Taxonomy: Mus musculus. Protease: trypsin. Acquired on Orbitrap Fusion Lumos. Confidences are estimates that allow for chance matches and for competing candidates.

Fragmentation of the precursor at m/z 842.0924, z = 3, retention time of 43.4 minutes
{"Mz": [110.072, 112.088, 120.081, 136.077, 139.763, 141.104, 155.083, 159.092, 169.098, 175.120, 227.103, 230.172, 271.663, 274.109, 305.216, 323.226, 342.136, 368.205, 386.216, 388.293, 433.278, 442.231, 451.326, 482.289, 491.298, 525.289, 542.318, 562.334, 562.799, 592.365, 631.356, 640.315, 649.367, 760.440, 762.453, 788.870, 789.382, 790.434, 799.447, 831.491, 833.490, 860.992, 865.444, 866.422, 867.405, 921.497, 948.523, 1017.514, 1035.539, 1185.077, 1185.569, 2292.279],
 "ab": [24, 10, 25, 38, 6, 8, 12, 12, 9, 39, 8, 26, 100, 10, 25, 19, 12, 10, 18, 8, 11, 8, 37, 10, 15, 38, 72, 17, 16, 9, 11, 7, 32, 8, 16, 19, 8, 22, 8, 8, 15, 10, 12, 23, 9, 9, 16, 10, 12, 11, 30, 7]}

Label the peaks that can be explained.
y1 +R at 175.120, y5 at 542.318, y5 2+ at 271.663, y8 2+ +PED at 442.231, y11 2+ +AGL at 562.799, y15 2+ at 788.870, b1 +(tmtpro)-W at 491.298, b2 +A at 562.334, b3 +S at 649.367, b4 +L at 762.453, b5 +A at 833.490, b6 +D at 948.523, b7 +S at 1035.539, y5-NH3 at 525.289, y6-NH3 at 640.315, y8-NH3 at 866.422, b3-H2O at 631.356, int(GP) at 155.083, int(PE) at 227.103, int(GPGR) at 368.205, immonium R-NH3 at 112.088, immonium Y at 136.077, immonium W at 159.092, intact tag at 305.216

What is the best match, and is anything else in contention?
(tmtpro)-WASLADSYSDAGLPEDGPGRR
Probability: 99%
Alternative assignments: none in contention

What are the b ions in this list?
b1, b2, b3, b4, b5, b6 and b7.

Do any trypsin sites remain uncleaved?
The sequence shows 1: after R20.

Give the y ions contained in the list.
y1, y5, y8, y11 and y15.